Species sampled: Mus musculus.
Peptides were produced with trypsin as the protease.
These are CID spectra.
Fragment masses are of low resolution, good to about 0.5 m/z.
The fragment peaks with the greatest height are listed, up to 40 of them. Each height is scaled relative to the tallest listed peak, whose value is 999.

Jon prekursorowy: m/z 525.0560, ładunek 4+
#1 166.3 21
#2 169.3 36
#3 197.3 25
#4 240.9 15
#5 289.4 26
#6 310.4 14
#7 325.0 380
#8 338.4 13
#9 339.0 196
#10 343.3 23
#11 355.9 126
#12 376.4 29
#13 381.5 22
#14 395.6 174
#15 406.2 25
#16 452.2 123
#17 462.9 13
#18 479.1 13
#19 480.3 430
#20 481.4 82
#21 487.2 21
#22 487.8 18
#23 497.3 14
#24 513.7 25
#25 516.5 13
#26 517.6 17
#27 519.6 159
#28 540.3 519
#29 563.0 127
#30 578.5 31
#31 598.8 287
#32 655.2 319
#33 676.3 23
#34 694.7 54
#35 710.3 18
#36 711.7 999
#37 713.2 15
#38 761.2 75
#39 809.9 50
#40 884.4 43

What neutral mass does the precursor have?
2096.195 Da; that is (m/z − 1.00728) times 4.

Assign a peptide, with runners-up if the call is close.
[TMT6plex]-LHPVILASIVDSYERR [99%]

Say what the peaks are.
{"166.3": "y2++", "355.9": "y5++", "519.6": "y8++", "563.0": "y9++", "598.8": "y10++", "655.2": "y11++", "711.7": "y12++", "761.2": "y13++", "540.3": "y14+++", "343.3": "b1", "480.3": "b2", "289.4": "b3++", "676.3": "b4", "339.0": "b4++", "395.6": "b5++", "487.2": "b7++", "694.7": "b11++", "578.5": "b9-H2O++", "452.2": "a2 or b6++", "481.4": "b2 isotope"}